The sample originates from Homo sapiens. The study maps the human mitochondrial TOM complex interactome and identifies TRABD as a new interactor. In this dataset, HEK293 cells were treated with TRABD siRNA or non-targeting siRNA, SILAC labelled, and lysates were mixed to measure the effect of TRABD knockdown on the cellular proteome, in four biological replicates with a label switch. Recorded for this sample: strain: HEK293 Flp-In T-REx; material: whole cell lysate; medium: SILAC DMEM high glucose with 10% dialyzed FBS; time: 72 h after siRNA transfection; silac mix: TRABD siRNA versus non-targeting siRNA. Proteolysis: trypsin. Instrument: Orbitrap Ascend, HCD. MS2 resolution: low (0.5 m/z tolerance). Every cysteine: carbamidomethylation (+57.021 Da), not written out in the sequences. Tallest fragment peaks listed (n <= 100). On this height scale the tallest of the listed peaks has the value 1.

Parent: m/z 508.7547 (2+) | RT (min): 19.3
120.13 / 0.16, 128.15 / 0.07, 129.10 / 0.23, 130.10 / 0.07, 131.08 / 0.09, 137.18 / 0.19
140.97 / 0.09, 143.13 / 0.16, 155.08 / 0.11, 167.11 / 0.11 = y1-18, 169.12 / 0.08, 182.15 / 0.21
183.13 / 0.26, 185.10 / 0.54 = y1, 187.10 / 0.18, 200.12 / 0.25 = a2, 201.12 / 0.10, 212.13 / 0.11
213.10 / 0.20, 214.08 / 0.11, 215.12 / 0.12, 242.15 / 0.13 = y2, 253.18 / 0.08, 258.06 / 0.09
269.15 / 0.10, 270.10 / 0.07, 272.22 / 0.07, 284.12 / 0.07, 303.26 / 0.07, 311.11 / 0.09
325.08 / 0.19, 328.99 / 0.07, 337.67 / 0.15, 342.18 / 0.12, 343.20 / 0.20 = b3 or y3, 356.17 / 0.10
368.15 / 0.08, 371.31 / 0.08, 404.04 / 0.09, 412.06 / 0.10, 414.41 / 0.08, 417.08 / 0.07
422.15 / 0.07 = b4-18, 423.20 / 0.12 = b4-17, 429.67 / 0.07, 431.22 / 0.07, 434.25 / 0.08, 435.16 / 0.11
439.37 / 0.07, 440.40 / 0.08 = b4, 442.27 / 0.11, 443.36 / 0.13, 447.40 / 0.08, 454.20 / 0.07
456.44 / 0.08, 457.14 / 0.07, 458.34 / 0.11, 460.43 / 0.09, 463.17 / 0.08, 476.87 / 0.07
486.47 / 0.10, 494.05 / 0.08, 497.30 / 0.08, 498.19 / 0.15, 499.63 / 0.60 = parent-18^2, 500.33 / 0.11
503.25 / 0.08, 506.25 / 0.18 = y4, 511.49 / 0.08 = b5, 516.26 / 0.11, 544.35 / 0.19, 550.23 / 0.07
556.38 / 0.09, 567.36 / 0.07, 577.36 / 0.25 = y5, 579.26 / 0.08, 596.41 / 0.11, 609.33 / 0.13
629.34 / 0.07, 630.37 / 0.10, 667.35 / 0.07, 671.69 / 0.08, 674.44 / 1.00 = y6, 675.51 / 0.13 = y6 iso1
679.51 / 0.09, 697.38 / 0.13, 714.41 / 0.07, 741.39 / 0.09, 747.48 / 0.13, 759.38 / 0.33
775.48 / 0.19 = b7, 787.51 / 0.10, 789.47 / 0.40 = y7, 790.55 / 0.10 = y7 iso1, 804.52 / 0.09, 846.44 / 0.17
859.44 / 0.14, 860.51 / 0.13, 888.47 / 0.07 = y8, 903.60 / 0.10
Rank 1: QVDPAYTGR(+10.01)
Confidence: 0.99
Mods: a heavy SILAC label on R9
Chemical formula: C37[13C]6H67N9[15N]4O15
Theoretical neutral mass: 1015.4962 Da
Precursor error: -1.4 ppm
Explained intensity: 33%
Order not shown by the fragments: Y6-T7